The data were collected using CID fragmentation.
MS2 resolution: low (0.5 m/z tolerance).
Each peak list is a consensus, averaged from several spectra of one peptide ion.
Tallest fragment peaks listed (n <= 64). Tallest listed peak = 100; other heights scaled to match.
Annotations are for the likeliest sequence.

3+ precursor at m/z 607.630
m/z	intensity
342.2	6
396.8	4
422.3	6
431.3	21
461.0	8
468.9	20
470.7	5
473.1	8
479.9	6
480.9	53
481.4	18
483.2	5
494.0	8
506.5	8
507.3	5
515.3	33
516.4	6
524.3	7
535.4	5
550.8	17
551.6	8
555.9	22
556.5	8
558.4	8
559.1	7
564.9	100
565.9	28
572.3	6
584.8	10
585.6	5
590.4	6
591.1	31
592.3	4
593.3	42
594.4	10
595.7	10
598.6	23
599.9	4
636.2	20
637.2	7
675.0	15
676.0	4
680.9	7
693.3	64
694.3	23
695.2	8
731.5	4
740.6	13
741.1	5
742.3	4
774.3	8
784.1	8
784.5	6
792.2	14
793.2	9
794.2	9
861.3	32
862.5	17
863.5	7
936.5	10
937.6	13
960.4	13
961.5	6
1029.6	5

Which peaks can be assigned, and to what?
342.2: y3+
473.1: y4+
636.2: y5+
693.3: y6+
792.2: y7+
960.4: y9+
480.9: y9++
524.3: y10++
861.3: b9+
431.3: b9++
479.9: b10++
515.3: b11++
564.9: b12++
593.3: b13++
675.0: b14++
740.6: b15++
784.1: b16++
550.8: y11-H2O++
555.9: b12-H2O++
637.2: y5+ 13C
694.3: y6+ 13C
961.5: y9+ 13C

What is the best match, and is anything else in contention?
YAGRPASASPAVGYMSVH
Posterior probability: 99%

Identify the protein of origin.
2-oxoglutarate dehydrogenase E1 component (sucA, P0AFG3), residues 901 to 918.

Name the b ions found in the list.
b9, b10, b11, b12, b13, b14, b15 and b16.